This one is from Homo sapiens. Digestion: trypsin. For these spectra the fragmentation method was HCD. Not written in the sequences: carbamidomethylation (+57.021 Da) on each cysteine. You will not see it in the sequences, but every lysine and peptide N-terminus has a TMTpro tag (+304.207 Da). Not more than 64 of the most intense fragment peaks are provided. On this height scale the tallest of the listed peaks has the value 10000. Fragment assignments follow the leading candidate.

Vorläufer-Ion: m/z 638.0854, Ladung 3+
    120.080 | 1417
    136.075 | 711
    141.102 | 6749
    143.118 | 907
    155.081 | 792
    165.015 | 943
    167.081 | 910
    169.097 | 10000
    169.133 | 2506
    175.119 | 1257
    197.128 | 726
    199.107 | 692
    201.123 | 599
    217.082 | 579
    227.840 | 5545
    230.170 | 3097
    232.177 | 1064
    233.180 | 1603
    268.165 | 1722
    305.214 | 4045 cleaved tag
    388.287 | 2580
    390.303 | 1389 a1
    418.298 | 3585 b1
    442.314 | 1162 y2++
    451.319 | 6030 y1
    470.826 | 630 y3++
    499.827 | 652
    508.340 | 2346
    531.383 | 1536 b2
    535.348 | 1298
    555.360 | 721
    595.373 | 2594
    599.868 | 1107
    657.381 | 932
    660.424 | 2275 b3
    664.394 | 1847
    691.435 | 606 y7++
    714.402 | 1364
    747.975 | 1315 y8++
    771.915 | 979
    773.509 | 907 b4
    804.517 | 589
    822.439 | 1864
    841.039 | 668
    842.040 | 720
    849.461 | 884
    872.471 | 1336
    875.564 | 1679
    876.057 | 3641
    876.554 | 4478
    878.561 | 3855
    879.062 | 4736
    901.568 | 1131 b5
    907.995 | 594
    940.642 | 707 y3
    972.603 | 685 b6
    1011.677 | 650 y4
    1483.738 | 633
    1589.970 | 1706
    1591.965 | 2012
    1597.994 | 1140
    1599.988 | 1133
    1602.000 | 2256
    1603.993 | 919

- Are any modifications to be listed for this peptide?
  None.

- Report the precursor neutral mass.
  With 1.00728 as the proton mass, (m/z − 1.00728) × 3 = 1911.234 Da.

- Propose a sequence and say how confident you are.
  LIELQAGKK [0.99]